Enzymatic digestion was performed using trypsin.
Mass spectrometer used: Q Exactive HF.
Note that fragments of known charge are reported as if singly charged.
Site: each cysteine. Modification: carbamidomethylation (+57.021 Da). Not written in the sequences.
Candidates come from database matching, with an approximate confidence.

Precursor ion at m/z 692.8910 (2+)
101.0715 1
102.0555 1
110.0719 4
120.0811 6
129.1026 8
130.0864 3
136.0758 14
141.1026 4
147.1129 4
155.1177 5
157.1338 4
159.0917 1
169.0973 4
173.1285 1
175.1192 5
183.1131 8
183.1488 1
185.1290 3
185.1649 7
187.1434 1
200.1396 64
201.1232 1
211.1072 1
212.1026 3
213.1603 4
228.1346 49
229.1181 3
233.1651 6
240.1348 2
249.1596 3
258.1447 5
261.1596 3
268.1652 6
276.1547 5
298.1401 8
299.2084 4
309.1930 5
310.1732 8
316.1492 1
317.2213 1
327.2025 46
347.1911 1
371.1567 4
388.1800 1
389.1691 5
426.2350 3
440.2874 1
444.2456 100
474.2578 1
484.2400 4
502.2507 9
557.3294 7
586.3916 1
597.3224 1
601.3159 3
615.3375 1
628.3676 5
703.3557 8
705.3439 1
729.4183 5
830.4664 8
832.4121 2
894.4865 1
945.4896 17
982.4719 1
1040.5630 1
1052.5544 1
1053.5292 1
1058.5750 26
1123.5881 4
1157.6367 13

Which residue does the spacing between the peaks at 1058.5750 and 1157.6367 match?
Between the peaks lies a gap of 99.0617, matching valine (V), for which the residue mass is 99.0684.

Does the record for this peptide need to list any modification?
No modifications to list.

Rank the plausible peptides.
NLVLDTTAIPAEK (0.99)

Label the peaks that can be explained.
ion	m/z
imm. E	102.0555
y1-H2O	129.1026
y1-NH3	130.0864
int(PA-CO)	141.1026
y1	147.1129
int(AI-CO)	157.1338
int(PA)	169.0973
int(AI)	185.1290
int(LV-CO)	185.1649
a2	200.1396
int(LD-CO)	201.1232
b2-NH3	211.1072
int(LV)	213.1603
b2	228.1346
int(LD)	229.1181
y2-H2O	258.1447
y2	276.1547
int(PAE)	298.1401
a3	299.2084
b3-H2O	309.1930
b3-NH3	310.1732
b3	327.2025
y3	347.1911
int(DTTA)	389.1691
y4-H2O	426.2350
b4	440.2874
y4	444.2456
y5	557.3294
y6	628.3676
y7	729.4183
y8	830.4664
y9	945.4896
y10-H2O	1040.5630
y10	1058.5750
y11	1157.6367

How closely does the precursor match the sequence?
From the calculated m/z, 692.8877, an error of +4.7 ppm follows.

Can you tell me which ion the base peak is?
For m/z 444.2456, the assignment is y4: the last 4 residues (PAEK), charge 1+.